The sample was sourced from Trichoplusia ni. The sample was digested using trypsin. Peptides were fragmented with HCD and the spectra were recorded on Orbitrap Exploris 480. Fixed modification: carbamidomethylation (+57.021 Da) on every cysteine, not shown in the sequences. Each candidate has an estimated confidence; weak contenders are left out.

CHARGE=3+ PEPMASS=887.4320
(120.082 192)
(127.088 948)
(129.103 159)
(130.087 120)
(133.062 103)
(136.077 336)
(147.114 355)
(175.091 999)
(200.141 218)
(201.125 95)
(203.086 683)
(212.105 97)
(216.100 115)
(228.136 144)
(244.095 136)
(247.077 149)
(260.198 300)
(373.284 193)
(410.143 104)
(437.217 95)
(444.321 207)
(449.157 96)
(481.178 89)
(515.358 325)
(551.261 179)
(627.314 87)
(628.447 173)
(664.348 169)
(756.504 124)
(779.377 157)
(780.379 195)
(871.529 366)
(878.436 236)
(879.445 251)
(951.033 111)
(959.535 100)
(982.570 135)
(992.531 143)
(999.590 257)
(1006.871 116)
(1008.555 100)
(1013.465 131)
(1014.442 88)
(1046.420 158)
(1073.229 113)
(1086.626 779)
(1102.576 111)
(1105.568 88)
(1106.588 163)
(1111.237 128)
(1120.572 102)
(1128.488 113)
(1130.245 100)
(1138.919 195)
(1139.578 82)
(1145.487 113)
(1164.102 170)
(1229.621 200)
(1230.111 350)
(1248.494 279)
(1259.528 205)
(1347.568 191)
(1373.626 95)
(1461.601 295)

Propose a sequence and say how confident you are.
AMMDYMYRGEVNISQDQLAALLK [almost certain]

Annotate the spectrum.
129.103 = y1-H2O+, 130.087 = y1-NH3+, 136.077 = imm(Y), 147.114 = y1+, 175.091 = a2+, 200.141 = internal NI-CO, 201.125 = internal IS, 203.086 = b2+, 216.100 = internal SQ, 228.136 = internal NI, 244.095 = internal QD, 247.077 = internal MD, 260.198 = y2+, 373.284 = y3+, 410.143 = internal MDY, 444.321 = y4+, 449.157 = b4+, 515.358 = y5+, 628.447 = y6+, 756.504 = y7+, 871.529 = y8+, 959.535 = y17++, 982.570 = y9-NH3+, 999.590 = y9+, 1086.626 = y10+, 1106.588 = y19++, 1164.102 = y20++, 1229.621 = y21++, 1248.494 = b10+, 1347.568 = b11+, 1461.601 = b12+

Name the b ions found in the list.
b2, b4, b10, b11 and b12.

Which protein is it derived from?
Longitudinals lacking protein-like isoform X1 (LOC113498135, A0A7E5VZW9), residues 83 to 105.